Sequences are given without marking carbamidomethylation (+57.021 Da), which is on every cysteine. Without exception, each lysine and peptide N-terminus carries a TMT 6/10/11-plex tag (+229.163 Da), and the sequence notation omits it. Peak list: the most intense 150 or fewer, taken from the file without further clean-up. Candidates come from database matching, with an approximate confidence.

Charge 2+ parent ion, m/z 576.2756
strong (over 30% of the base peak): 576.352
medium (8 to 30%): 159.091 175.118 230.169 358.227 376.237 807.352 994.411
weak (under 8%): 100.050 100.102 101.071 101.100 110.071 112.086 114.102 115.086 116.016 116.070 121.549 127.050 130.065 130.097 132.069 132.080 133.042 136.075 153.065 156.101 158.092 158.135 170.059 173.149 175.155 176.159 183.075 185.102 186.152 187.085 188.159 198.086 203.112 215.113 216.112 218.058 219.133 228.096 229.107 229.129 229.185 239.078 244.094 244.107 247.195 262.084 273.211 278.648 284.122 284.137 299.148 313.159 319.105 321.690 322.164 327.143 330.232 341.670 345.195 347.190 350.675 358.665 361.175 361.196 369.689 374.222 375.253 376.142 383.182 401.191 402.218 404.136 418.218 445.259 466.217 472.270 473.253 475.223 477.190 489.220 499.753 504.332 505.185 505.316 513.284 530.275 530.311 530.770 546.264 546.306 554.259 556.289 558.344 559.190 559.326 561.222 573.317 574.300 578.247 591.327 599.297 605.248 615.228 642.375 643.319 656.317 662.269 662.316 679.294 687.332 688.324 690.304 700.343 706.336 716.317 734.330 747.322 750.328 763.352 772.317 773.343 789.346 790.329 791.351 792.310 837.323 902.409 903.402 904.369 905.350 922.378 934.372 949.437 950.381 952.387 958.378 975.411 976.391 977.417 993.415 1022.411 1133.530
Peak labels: 112.086 is imm. R-NH3; 133.042 is imm. C(cam); 158.092 is y1-NH3; 159.091 is imm. W; 175.118 is y1; 230.169 is whole tag; 319.105 is internal TCG; 345.195 is b1; 361.196 is y2; 374.222 is a2; 401.191 is y3-NH3; 402.218 is b2; 404.136 is internal CGW; 418.218 is y3; 445.259 is a3; 473.253 is b3; 505.185 is internal TCGW; 546.306 is a4; 556.289 is b4-H2O; 561.222 is y4-NH3; 574.300 is b4; 578.247 is y4; 662.269 is y5-NH3; 679.294 is y5; 706.336 is a5; 716.317 is b5-H2O; 734.330 is b5; 750.328 is y6; 763.352 is a6; 773.343 is b6-H2O; 789.346 is y7-H2O; 790.329 is y7-NH3; 791.351 is b6; 807.352 is y7
Best match: DGATCGWR [99%]
Calculated monoisotopic mass: 1150.5392 Da
Error: -2.2 ppm
Intensity explained: 30%
Bonds covered: 7 of 7
From protein: NTR domain-containing protein (NEMVEDRAFT_v1g216775, A7SSJ1)
Residues: 198-205
Neutral mass: 1150.537 Da
Order not shown by the fragments: none

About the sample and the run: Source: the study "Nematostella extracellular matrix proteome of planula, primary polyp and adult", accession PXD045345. Organism(s): Nematostella vectensis. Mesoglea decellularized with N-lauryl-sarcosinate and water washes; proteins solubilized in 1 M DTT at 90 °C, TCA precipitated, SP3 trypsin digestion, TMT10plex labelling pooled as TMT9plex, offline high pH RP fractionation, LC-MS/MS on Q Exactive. Conditions of this sample: material: decellularized mesoglea (extracellular matrix). The digesting enzyme was trypsin. The instrument used was Q Exactive.